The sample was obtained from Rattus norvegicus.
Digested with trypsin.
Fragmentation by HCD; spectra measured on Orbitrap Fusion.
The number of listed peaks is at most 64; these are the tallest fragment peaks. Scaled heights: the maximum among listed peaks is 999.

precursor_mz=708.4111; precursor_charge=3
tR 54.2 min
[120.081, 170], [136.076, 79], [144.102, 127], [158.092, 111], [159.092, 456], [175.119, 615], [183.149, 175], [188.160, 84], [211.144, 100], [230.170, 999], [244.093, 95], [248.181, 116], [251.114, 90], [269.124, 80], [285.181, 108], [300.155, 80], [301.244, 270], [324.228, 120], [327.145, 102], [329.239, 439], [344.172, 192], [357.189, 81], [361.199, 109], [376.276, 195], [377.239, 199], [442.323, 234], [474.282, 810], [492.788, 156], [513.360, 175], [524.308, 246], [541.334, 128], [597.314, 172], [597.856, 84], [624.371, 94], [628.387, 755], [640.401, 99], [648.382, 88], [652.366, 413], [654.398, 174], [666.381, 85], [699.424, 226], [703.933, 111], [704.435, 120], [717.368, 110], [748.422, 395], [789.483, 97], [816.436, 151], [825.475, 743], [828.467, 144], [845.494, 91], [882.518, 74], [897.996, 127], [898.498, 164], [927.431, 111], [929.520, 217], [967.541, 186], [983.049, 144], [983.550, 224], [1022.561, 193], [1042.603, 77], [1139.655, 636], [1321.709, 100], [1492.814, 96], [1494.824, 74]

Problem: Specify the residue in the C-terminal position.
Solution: Arginine, written R.

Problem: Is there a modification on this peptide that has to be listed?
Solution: Yes; a TMT 6/10/11-plex tag on the N-terminus.

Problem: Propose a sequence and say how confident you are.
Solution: [TMT6plex]-VLADAERPLLVQDLWR
How sure: 0.99
Close rivals: -

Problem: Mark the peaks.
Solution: y1-NH3 at 158.092; imm. W at 159.092; y1 at 175.119; int. PL-CO at 183.149; int. PL at 211.144; whole tag at 230.170; int. QD at 244.093; int. LAD at 300.155; a1 at 301.244; int. PLL at 324.228; b1 at 329.239; y2-NH3 at 344.172; int. AER at 357.189; y2 at 361.199; b2 at 442.323; y3 at 474.282; b7²⁺ at 492.788; b3 at 513.360; b9²⁺ at 597.856; b4 at 628.387; y10²⁺ at 648.382; b10²⁺ at 654.398; int. PLLVQD at 666.381; b5 at 699.424; b11²⁺ at 703.933; b11²⁺ isotope at 704.435; y5 at 717.368; y12²⁺ at 748.422; y6 at 816.436; b13²⁺ at 825.475; b6 at 828.467; y15²⁺ at 897.996; y15²⁺ isotope at 898.498; y7 at 929.520; b7-NH3 at 967.541; y8 at 1042.603; y9 at 1139.655

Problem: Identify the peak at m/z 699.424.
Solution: It is b5 at m/z 699.424: the first 5 residues (VLADA), charge 1+.

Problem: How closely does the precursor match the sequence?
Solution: The error is +0.6 ppm relative to the theoretical m/z of 708.4107.

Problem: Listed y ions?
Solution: y1, y2, y3, y5, y6, y7, y8, y9, y10, y12 and y15.

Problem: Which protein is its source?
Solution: Ras-interacting protein 1 (Rasip1, A0A8L2QHS0), residues 221 to 236 (other genes whose proteins hold it: 1).